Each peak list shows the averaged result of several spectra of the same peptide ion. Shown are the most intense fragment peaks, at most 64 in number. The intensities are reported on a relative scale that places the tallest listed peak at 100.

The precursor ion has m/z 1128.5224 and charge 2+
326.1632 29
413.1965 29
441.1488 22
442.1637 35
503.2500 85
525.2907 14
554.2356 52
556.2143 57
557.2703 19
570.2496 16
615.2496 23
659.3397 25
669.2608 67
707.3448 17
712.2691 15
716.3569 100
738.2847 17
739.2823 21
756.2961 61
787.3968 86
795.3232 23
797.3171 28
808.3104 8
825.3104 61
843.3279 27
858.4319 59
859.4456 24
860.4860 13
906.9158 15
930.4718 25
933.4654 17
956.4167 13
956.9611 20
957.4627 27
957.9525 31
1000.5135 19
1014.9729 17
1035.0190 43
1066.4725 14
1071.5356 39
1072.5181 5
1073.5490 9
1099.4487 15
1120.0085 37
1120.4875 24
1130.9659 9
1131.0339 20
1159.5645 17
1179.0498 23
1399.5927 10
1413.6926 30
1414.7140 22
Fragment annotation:
- 503.2500: y5
- 659.3397: y7
- 716.3569: y8
- 787.3968: y9
- 858.4319: y10
- 1000.5135: y12
- 1071.5356: y13
- 1413.6926: y17
- 707.3448: y17++
- 956.9611: y22++
- 441.1488: b4
- 554.2356: b5
- 669.2608: b6
- 756.2961: b7
- 843.3279: b8
- 738.2847: b7-H2O
- 825.3104: b8-H2O
- 1120.0085: parent-NH3++
- 326.1632: int. DPL
- 413.1965: int. PLDS
- 859.4456: y10 isotope
- 957.4627: y22++ isotope
- 957.9525: y22++ 2nd isotope
- 1414.7140: y17 isotope
Rank 1: [Acetyl]-ADDPLDSSPSASAAAAAGGVSSGPR
P(correct): 99%
Next best: none close
Chemical formula: C91H146N28O39 | Theoretical neutral mass: 2255.0302 Da | Residues the ladder does not order: A1-D3, P9-S12, G19-V20, S21-R25

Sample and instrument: Origin (species): Zea mays. The fragmentation method was CID.